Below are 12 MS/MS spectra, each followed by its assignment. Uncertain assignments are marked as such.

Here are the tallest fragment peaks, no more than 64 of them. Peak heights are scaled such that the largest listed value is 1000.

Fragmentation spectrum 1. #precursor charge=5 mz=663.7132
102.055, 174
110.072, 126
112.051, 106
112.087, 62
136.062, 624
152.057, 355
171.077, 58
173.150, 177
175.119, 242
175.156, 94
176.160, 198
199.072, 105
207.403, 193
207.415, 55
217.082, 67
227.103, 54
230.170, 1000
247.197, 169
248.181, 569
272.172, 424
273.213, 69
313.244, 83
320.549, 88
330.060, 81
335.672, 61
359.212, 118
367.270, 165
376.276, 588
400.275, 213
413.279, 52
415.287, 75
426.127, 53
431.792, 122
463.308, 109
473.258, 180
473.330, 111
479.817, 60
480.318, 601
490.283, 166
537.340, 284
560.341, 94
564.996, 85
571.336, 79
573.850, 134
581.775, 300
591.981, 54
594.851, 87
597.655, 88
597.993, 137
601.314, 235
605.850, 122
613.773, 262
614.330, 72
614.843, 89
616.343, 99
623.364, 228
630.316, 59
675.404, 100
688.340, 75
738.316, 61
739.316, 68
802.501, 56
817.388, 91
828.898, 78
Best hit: unidentified

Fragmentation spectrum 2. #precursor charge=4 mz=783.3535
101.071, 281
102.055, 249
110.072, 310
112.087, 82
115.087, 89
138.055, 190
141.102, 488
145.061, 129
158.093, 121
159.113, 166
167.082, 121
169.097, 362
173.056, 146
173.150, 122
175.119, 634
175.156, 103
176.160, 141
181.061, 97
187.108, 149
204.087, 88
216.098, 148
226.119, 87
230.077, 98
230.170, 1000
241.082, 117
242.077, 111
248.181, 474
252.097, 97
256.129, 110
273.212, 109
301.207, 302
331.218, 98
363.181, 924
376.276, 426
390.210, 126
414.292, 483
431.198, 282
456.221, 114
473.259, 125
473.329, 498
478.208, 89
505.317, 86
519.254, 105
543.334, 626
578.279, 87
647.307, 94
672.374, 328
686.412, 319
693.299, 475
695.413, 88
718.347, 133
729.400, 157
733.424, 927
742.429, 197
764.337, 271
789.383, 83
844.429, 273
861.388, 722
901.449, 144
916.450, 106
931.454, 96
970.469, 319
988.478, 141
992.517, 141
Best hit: no peptide assigned

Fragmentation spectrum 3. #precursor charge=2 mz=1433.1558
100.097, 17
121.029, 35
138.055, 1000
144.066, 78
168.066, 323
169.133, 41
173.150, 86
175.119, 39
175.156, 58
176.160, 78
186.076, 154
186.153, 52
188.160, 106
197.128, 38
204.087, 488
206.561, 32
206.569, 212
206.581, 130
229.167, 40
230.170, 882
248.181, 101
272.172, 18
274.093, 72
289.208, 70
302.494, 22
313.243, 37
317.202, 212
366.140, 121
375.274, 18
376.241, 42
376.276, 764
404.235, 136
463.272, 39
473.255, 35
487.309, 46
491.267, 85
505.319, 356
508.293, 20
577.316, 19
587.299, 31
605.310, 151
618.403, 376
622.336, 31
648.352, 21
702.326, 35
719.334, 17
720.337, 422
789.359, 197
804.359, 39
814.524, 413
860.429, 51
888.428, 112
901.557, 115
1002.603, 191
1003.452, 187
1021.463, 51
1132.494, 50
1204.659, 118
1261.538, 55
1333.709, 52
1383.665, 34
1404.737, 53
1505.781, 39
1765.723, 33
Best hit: no confident match

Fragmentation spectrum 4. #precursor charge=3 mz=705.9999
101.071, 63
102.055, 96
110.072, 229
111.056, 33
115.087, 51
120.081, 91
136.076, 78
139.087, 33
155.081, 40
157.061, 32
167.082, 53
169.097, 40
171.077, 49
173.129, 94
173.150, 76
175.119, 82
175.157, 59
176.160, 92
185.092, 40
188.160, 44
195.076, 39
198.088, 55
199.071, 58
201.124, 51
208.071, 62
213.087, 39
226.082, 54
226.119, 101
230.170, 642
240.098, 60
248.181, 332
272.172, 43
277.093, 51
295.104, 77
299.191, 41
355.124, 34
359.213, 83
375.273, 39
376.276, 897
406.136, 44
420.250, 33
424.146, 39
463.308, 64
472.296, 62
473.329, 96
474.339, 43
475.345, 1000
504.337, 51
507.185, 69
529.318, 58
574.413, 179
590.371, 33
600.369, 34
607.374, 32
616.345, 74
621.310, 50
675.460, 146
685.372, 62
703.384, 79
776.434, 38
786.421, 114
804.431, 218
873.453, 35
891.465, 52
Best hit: (+229.16)-EIGSSTSS(+79.97)S(+79.97)SETVVK(+229.16)
ID confidence: doubtful, 35%
Other candidates: (+229.16)-EIGSSTSSS(+79.97)S(+79.97)ETVVK(+229.16) (doubtful, 30%); (+229.16)-EIGSSTSS(+79.97)SS(+79.97)ETVVK(+229.16) (doubtful, 25%)
Same sequence; the site is what is uncertain.
What each peak is, taking the likeliest candidate:
| m/z | ion |
|---|---|
| 376.276 | y(1) |
| 475.345 | y(2) |
| 574.413 | y(3) |
| 675.460 | y(4) |
| 359.213 | b(1) |
| 472.296 | b(2) |
| 529.318 | b(3) |
| 616.345 | b(4) |
| 703.384 | b(5) |
| 804.431 | b(6) |
| 891.465 | b(7) |
| 685.372 | b(5)-H2O |
| 786.421 | b(6)-H2O |
| 873.453 | b(7)-H2O |
| 776.434 | a(6) |
| 173.129 | internal TV-CO |
| 201.124 | internal TV |
| 102.055 | Imm-E |
| 230.170 | whole tag |

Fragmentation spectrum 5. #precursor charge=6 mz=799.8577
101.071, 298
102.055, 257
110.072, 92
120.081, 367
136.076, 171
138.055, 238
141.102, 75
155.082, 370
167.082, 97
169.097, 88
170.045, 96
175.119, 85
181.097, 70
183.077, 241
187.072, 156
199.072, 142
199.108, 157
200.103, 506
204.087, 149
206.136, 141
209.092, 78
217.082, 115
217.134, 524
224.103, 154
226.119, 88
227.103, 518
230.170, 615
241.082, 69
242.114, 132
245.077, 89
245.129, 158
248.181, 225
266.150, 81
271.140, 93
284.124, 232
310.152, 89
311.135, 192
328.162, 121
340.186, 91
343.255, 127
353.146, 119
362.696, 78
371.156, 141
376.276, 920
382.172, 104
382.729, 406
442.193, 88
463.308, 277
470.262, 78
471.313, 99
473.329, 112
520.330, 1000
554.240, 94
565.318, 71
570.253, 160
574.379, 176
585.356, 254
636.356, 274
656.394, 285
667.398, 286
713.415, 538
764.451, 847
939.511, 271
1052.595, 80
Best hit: no reliable match

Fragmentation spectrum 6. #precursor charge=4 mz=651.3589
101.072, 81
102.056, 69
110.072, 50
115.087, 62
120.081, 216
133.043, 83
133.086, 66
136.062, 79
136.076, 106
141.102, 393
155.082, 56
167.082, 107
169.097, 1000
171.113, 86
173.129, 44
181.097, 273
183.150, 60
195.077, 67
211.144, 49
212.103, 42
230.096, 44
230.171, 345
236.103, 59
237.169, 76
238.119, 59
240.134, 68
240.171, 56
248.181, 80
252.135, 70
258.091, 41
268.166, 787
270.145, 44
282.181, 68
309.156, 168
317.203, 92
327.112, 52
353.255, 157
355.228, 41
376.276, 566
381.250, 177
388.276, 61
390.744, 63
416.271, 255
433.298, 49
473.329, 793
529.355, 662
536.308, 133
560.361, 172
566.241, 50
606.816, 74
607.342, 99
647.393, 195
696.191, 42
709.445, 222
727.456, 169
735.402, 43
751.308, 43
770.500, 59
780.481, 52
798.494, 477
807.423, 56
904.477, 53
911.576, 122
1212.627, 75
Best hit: (+229.16)-SVLPTAIPAVLPAAS(+79.97)PC(+57.02)SSPK(+229.16) via the M+1 peak
ID confidence: confident, 99%
What each peak is:
| m/z | ion |
|---|---|
| 376.276 | y(1) |
| 473.329 | y(2) |
| 237.169 | y(2)^2 |
| 560.361 | y(3) |
| 647.393 | y(4) |
| 807.423 | y(5) |
| 904.477 | y(6) |
| 317.203 | b(1) |
| 416.271 | b(2) |
| 529.355 | b(3) |
| 727.456 | b(5) |
| 798.494 | b(6) |
| 911.576 | b(7) |
| 1212.627 | y(10)-H3PO4 |
| 606.816 | y(10)-H3PO4^2 |
| 709.445 | b(5)-H2O |
| 780.481 | b(6)-H2O |
| 388.276 | a(2) |
| 770.500 | a(6) |
| 141.102 | internal PA-CO |
| 169.097 | internal PA |
| 171.113 | internal AV |
| 183.150 | internal LP-CO |
| 211.144 | internal LP |
| 230.096 | internal PC(+57.02)-CO |
| 240.134 | internal PAA |
| 252.135 | internal PTA-H2O |
| 258.091 | internal PC(+57.02) |
| 268.166 | internal PAV |
| 270.145 | internal PTA |
| 282.181 | internal AIP |
| 381.250 | internal IPAV |
| 133.043 | Imm-C(cam) |
| 230.171 | whole tag |

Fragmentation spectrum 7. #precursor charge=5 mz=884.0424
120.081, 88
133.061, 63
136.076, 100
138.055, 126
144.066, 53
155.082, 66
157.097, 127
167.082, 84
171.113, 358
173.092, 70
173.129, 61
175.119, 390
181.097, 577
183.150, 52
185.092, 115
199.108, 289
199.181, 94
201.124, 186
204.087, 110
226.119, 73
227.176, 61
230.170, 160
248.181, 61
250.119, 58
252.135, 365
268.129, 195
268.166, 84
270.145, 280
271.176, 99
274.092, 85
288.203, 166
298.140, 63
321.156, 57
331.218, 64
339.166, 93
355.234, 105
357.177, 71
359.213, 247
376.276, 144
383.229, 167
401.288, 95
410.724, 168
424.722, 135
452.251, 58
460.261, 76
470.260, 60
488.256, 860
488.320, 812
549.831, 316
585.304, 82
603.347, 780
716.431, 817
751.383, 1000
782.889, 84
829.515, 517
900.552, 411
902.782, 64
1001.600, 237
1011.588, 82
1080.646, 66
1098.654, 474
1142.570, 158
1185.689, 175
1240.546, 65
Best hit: unknown

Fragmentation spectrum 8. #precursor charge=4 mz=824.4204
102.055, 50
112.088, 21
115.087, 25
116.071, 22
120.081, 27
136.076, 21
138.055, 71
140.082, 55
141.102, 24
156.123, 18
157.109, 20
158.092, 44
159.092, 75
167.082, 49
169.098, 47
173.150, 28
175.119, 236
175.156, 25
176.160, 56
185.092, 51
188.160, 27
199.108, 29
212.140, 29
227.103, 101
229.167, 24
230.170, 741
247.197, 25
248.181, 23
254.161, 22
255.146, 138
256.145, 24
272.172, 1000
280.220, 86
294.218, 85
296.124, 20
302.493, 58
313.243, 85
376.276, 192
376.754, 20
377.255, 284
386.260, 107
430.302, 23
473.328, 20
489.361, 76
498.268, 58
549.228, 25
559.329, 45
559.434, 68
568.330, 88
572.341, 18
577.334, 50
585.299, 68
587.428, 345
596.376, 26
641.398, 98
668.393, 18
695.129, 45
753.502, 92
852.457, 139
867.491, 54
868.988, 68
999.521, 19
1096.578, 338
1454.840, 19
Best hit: unknown

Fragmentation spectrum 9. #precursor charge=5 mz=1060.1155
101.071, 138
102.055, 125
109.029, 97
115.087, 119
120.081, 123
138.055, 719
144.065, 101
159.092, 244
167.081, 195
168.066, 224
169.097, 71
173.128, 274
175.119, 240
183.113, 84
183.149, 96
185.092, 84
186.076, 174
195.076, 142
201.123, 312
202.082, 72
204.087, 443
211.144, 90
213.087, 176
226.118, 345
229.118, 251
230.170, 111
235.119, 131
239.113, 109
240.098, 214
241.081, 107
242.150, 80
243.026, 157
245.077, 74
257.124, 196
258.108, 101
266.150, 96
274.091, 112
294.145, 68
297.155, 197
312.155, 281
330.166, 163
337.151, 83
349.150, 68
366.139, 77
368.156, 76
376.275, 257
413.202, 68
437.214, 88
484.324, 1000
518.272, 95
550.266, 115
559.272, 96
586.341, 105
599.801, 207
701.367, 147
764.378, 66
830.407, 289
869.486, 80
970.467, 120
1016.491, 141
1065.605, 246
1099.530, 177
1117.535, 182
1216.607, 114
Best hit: unknown

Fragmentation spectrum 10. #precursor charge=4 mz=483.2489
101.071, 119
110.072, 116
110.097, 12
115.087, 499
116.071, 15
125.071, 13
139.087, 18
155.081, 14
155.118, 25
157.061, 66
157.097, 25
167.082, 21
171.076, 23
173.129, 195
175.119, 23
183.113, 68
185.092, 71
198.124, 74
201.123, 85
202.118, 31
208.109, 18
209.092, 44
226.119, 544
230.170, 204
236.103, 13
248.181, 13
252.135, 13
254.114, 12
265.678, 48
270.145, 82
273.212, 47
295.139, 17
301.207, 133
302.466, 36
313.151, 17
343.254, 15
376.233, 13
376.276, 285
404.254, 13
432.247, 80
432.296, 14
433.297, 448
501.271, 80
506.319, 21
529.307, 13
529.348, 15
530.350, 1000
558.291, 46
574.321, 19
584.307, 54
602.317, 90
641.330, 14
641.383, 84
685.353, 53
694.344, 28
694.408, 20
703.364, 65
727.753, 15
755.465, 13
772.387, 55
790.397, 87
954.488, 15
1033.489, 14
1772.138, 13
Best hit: no reliable match

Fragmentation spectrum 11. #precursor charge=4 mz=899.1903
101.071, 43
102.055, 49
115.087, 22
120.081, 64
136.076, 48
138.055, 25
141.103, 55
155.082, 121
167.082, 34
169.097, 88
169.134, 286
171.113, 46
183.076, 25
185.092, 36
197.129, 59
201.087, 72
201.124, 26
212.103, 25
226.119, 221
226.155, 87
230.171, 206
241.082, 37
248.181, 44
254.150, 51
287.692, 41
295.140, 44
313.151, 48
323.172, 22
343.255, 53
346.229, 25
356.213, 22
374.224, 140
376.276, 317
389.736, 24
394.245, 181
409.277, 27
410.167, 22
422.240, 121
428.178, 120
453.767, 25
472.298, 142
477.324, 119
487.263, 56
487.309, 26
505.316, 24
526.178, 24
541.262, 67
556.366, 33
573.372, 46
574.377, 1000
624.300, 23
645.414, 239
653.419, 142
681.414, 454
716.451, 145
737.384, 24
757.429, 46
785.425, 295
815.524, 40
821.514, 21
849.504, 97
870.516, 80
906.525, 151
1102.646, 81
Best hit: unknown

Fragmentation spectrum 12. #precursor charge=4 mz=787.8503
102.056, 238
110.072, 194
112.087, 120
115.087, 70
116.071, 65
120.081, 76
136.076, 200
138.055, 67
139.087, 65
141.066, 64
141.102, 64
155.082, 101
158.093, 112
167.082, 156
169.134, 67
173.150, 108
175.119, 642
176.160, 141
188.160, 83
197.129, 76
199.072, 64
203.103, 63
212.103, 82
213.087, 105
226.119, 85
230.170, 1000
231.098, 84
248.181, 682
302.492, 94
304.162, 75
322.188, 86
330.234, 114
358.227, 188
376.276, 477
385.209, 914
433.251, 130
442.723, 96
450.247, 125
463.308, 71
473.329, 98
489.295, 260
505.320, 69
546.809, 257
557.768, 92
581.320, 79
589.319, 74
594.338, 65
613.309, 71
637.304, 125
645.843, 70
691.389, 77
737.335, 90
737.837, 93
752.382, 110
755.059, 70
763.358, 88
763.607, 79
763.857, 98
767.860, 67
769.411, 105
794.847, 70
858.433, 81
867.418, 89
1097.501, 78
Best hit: no peptide assigned

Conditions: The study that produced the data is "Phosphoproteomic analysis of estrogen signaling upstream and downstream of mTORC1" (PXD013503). The sample originates from Homo sapiens. The instrument was Q Exactive.